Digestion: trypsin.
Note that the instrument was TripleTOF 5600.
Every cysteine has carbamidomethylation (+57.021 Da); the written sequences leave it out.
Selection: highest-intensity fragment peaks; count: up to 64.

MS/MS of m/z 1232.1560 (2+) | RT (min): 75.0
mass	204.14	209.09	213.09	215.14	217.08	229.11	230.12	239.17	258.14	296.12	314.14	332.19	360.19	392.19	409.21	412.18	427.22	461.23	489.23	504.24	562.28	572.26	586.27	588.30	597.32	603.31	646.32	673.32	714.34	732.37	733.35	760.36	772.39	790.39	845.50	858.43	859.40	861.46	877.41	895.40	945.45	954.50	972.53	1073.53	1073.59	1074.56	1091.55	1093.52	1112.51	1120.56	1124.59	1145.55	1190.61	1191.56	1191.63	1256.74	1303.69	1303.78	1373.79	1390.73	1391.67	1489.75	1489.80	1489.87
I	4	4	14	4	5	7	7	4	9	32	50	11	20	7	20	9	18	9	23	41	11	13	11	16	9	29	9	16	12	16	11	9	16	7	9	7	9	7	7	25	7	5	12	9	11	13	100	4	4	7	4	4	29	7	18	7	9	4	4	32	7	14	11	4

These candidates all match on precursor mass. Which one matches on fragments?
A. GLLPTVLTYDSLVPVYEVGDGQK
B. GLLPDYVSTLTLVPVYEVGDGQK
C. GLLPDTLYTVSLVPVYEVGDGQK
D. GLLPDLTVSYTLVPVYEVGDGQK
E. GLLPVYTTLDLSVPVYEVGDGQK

GLLPDTLYTVSLVPVYEVGDGQK, labeled C.

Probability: 0.99
Fragment matches: 332.19 [y3], 504.24 [y5], 603.31 [y6], 732.37 [y7], 895.40 [y8], 1091.55 [y10], 1190.61 [y11], 1303.69 [y12], 1390.73 [y13], 1489.80 [y14], 597.32 [b6], 1073.59 [b10], 258.14 [y2-NH3], 586.27 [y6-NH3], 714.34 [y7-H2O], 877.41 [y8-H2O], 1073.53 [y10-H2O], 217.08 [int. DT], 296.12 [int. PDT-H2O], 314.14 [int. PDT], 392.19 [int. VYE], 489.23 [int. PVYE], 588.30 [int. PVYEV]